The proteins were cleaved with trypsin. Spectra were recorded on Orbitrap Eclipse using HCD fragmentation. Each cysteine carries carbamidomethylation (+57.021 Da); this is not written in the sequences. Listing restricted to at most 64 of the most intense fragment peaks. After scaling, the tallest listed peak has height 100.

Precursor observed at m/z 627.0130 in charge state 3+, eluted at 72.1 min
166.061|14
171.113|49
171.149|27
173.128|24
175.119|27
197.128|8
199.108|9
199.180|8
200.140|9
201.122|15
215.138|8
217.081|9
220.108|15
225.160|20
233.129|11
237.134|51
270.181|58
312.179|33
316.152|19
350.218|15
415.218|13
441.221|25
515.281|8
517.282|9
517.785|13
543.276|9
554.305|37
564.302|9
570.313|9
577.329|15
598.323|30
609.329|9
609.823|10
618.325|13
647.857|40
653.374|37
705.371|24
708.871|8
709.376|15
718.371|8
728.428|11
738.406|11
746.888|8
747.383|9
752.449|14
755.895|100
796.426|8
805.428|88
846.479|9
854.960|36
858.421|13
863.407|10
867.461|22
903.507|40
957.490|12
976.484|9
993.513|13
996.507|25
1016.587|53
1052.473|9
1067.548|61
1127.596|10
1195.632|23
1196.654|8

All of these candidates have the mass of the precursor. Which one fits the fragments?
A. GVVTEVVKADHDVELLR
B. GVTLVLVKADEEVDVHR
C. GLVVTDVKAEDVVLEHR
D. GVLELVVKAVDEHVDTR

It's C: GLVVTDVKAEDVVLEHR.

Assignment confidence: 99%
Explained peaks:
755.895 → y13^2+
805.428 → y14^2+
1067.548 → y9
270.181 → b3
171.113 → b2
647.857 → y11^2+
653.374 → y5
554.305 → y4
854.960 → y15^2+
312.179 → y2
598.323 → y10^2+
175.119 → y1
996.507 → y8
441.221 → y3
173.128 → int(VT-CO)
705.371 → y12^2+
1195.632 → y10
867.461 → y7
316.152 → int(VTD)
201.122 → int(VT)
752.449 → y6
415.218 → int(VVTD)
1127.596 → b11
564.302 → b11^2+
217.081 → int(TD)
570.313 → y15^3+
747.383 → y13-NH3^2+
200.140 → int(KA)
746.888 → y13-H2O^2+
796.426 → y14-H2O^2+